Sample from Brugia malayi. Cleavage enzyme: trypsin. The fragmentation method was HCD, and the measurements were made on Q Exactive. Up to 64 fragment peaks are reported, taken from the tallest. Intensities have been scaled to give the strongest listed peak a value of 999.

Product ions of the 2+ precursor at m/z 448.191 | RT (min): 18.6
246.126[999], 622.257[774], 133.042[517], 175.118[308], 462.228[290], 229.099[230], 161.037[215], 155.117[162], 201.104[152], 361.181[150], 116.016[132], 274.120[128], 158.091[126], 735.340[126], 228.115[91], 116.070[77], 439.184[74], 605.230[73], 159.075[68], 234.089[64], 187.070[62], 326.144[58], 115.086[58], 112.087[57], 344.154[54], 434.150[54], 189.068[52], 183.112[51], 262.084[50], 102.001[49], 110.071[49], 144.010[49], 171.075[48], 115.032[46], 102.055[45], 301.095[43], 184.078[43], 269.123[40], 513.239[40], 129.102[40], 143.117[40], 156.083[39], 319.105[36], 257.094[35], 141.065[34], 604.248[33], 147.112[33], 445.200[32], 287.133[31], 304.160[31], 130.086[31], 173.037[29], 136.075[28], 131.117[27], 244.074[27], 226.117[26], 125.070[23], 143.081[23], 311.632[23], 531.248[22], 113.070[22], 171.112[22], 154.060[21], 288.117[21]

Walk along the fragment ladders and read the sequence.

The precursor at m/z 448.191, charge 2+, has a neutral mass of 894.367 Da.

y ladder, starting at 19.018 for water plus a proton, read from the C-terminus:
y1 175.118: +156.100 = R
y2 304.160: +129.042 = E
y3 361.181: +57.021 = G
y4 462.228: +101.047 = T
y5 622.257: +160.029 = C(+57.02)
y6 735.340: +113.083 = L/I
From the final y ion to the whole peptide (MH+): 160.03 = C(+57.02)

b series, N-terminal end first, starting from the mass of a proton (1.007):
b2 274.120: +273.113 = possibly C(+57.02) + L/I, or S + W (order not shown)
b3 434.150: +160.030 = C(+57.02)

The peptide that matches is C[+57.0215]LC[+57.0215]TGER, with a calculated mass of 894.369 Da. Telling L from I takes more than these masses.

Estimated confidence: 0.99
Annotated peaks: 102.055 is immonium E; 112.087 is immonium R-NH3; 133.042 is a1; 141.065 is int TG-H2O; 158.091 is y1-NH3; 159.075 is int TG; 175.118 is y1; 187.070 is int GE; 234.089 is int C[+57.0215]T-CO; 244.074 is int C[+57.0215]T-H2O; 246.126 is a2; 262.084 is int C[+57.0215]T; 274.120 is b2; 287.133 is y2-NH3; 288.117 is int TGE; 301.095 is int C[+57.0215]TG-H2O; 304.160 is y2; 311.632 is y5 2+; 319.105 is int C[+57.0215]TG; 344.154 is y3-NH3; 361.181 is y3; 434.150 is b3; 439.184 is p-H2O 2+; 445.200 is y4-NH3; 462.228 is y4; 604.248 is y5-H2O; 605.230 is y5-NH3; 622.257 is y5; 735.340 is y6